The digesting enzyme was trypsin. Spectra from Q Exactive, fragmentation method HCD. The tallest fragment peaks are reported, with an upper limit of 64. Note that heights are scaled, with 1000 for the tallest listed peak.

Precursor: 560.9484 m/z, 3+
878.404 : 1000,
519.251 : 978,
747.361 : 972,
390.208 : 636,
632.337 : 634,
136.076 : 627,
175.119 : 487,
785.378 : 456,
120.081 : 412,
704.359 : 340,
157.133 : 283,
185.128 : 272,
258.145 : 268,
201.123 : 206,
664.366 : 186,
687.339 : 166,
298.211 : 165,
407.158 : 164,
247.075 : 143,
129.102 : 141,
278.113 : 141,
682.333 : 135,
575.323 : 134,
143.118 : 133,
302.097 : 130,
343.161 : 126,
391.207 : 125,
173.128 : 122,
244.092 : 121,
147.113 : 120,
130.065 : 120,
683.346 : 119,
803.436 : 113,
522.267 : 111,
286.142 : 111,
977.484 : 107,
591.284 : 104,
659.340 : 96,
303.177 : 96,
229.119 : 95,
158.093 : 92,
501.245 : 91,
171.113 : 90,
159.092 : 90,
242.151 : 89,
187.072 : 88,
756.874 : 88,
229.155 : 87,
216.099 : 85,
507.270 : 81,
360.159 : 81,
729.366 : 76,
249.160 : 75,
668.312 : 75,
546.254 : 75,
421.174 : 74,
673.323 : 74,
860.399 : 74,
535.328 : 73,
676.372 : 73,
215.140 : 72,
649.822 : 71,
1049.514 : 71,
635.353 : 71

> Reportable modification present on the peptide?
No, none.

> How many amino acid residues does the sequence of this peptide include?
14 residues in total.

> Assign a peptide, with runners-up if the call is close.
LALYNEVMDLESQR 99%

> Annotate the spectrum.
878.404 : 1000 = y7,
519.251 : 978 = y4,
747.361 : 972 = y6,
390.208 : 636 = y3,
632.337 : 634 = y5,
136.076 : 627 = imm. Y,
175.119 : 487 = y1,
785.378 : 456 = ?,
120.081 : 412 = ?,
704.359 : 340 = b6,
157.133 : 283 = a2,
185.128 : 272 = b2,
258.145 : 268 = ?,
201.123 : 206 = int EV-CO,
664.366 : 186 = ?,
687.339 : 166 = b6-NH3,
298.211 : 165 = b3,
407.158 : 164 = int YNE,
247.075 : 143 = int MD,
129.102 : 141 = ?,
278.113 : 141 = int YN,
682.333 : 135 = ?,
575.323 : 134 = b5,
143.118 : 133 = ?,
302.097 : 130 = ?,
343.161 : 126 = int NEV,
391.207 : 125 = ?,
173.128 : 122 = ?,
244.092 : 121 = int NE,
147.113 : 120 = ?,
130.065 : 120 = ?,
683.346 : 119 = ?,
803.436 : 113 = b7,
522.267 : 111 = ?,
286.142 : 111 = ?,
977.484 : 107 = y8,
591.284 : 104 = ?,
659.340 : 96 = ?,
303.177 : 96 = y2,
229.119 : 95 = int EV,
158.093 : 92 = y1-NH3,
501.245 : 91 = y4-H2O,
171.113 : 90 = ?,
159.092 : 90 = ?,
242.151 : 89 = ?,
187.072 : 88 = ?,
756.874 : 88 = ?,
229.155 : 87 = ?,
216.099 : 85 = int SQ,
507.270 : 81 = ?,
360.159 : 81 = int EVM,
729.366 : 76 = ?,
249.160 : 75 = ?,
668.312 : 75 = ?,
546.254 : 75 = ?,
421.174 : 74 = ?,
673.323 : 74 = ?,
860.399 : 74 = y7-H2O,
535.328 : 73 = ?,
676.372 : 73 = ?,
215.140 : 72 = ?,
649.822 : 71 = ?,
1049.514 : 71 = ?,
635.353 : 71 = ?

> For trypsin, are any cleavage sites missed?
No.